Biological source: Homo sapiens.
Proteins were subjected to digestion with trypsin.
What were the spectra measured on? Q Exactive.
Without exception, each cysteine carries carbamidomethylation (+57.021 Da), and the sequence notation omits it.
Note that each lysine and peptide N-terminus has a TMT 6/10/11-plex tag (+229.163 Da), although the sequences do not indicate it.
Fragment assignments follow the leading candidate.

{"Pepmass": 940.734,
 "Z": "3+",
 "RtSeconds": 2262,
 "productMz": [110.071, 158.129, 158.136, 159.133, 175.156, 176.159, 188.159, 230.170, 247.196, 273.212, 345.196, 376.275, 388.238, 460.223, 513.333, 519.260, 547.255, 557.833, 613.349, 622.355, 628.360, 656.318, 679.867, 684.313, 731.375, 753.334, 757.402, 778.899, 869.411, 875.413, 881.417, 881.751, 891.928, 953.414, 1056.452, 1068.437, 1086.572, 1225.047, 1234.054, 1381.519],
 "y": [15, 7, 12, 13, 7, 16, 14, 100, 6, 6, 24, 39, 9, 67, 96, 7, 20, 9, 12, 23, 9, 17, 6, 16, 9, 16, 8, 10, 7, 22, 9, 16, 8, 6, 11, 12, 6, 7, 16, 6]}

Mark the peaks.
{"imm H": 110.071, "tag ion": 230.170, "b1": 345.196, "y1": 376.275, "b2": 460.223, "y2": 513.333, "a3": 519.260, "b3": 547.255, "y5++": 557.833, "y6-H2O++": 613.349, "y6++": 622.355, "y3": 628.360, "a4": 656.318, "y7++": 679.867, "b4": 684.313, "internal EDEK": 731.375, "b5-H3PO4": 753.334, "y4": 757.402, "y9-H3PO4++": 778.899, "b7-H3PO4": 953.414, "b8-H3PO4": 1068.437}

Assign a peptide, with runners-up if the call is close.
* DDSHS[Phospho]AEDS[Phospho]EDEKEDHK (99%)

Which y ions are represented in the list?
y1, y2, y3, y4, y5, y6 and y7.

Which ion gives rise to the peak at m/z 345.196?
The peak at m/z 345.196 is assigned to b1, which represents the first residue (D), charge 1+.

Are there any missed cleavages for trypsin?
1, on the C-terminal side of K13.